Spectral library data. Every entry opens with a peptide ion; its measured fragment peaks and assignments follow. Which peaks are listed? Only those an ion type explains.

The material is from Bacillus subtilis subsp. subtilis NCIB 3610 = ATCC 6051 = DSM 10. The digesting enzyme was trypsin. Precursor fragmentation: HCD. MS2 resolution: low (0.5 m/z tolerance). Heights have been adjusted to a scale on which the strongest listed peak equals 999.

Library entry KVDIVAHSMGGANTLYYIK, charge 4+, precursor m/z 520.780
  242.16   244 "y2-H2O"
  260.12   243 "y2"
  423.19   260 "y3"
  425.97   167 "b8^2"
  548.58   480 "b11^2"
  584.10   455 "b12^2"
  586.20   773 "y4"
  587.17   326 "y4 iso1"
  609.20   999 "b6-NH3"
  699.22   191 "y5"
Probability: 0.99